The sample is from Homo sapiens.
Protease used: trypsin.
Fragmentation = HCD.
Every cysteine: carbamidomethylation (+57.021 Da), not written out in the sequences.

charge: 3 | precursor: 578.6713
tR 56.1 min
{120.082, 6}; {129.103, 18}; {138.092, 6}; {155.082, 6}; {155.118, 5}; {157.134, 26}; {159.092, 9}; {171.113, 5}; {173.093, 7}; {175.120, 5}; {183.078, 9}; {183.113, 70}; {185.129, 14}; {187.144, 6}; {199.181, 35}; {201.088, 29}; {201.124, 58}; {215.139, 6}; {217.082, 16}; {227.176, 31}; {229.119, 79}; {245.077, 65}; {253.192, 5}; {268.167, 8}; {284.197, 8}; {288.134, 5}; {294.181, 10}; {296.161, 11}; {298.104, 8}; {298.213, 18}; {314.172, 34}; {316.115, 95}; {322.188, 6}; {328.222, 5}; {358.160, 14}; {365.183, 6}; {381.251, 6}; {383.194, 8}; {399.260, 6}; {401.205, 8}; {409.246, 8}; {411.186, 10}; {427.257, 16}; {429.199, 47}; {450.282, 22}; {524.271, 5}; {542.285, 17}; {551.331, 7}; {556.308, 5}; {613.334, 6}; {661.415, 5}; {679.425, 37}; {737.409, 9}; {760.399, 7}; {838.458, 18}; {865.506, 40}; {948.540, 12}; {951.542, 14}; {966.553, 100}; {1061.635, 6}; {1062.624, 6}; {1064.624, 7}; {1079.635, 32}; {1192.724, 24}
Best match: IDEAILITWTKRFK (confident)
Mods: none; Formula: C82H132N20O21; Monoisotopic mass: 1732.9876 Da; Mass error: +2.6 ppm; Measured neutral mass: 1732.992 Da
Annotated peaks:
120.082,F immonium
129.103,y1-H2O
157.134,int AI-CO
159.092,W immonium
173.093,int EA-CO
183.078,int EA-H2O
185.129,int AI
187.144,int IT-CO
199.181,int IL-CO
201.088,int EA
201.124,a2
215.139,int IT
217.082,int DE-CO
227.176,int IL
229.119,b2
245.077,int DE
288.134,int TW
294.181,y2
296.161,int EAI-H2O
298.104,int DEA-H2O
298.213,int AIL
314.172,int EAI
316.115,int DEA
328.222,int LIT
358.160,b3
401.205,a4
411.186,b4-H2O
427.257,int EAIL
429.199,b4
450.282,y3
524.271,b5-H2O
542.285,b5
661.415,y5-H2O
679.425,y5
865.506,y6
948.540,y7-H2O
966.553,y7
1061.635,y8-H2O
1079.635,y8
1192.724,y9